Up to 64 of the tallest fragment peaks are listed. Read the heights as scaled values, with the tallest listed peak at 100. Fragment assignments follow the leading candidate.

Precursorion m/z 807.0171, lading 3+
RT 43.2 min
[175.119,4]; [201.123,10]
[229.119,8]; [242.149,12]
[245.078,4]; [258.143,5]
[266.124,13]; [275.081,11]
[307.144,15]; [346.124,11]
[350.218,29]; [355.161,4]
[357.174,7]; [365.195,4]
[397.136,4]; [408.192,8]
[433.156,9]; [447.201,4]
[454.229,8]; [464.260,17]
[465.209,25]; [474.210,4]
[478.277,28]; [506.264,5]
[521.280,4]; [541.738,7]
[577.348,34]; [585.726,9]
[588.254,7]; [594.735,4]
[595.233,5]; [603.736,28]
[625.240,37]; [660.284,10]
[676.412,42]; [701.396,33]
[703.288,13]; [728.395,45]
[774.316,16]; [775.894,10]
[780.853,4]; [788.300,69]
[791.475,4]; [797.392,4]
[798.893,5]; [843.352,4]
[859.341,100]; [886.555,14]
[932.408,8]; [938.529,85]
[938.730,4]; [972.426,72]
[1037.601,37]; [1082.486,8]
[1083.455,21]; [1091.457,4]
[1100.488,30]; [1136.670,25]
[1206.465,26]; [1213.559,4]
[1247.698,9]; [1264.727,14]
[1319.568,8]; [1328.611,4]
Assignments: y2 (307.144) | y3 (408.192) | y4 (465.209) | y5 (625.240) | y6 (788.300) | y7 (859.341) | y8 (972.426) | y9 (1100.488) | y10 (1213.559) | y11 (1328.611) | b2 (275.081) | b4 (474.210) | b5 (588.254) | b6 (703.288) | b7 (774.316) | b10 (1091.457) | b11 (1206.465) | b11 2+ (603.736) | b12 (1319.568) | b12 2+ (660.284) | b14 2+ (780.853) | y4-H2O (447.201) | y9-H2O (1082.486) | y9-NH3 (1083.455) | y9-H2O 2+ (541.738) | b8-H2O (843.352) | b11-H2O 2+ (594.735) | b11-NH3 2+ (595.233) | internal DL-CO (201.123) | internal DL (229.119) | internal LQ (242.149) | internal ED (245.078) | internal TED (346.124) | internal DLQ (357.174) | internal STED (433.156)
Candidate: NC(cam)KANDASTEDLQLAYC(cam)GTC(cam)K
Assignment confidence: 0.99
PTMs: carbamidomethylation on C2, carbamidomethylation on C17 and carbamidomethylation on C20
Elemental formula: C96H155N29O38S3
Share of listed intensity explained: 55%
Bond coverage: 15 of 20
Precursor neutral mass: 2418.029 Da
Order not shown by the fragments: N1-C2, K3-A4, S8-E10, C20-K21
Probable second peptide in the scan: IVHQVVPIPEQVQK, 2+, precursor 807.47. Ions: b3 (350.218) | b4 (478.277) | b5 (577.348) | b6 (676.412) | y6 (728.395) | b8 (886.555) | y8 (938.529) | y9 (1037.601) | y10 (1136.670) | y11 (1264.727)

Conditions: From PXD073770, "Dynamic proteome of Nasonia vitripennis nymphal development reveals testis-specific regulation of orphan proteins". The specimen is from Nasonia vitripennis. Protease for the digest: trypsin. The instrument used was Q Exactive HF.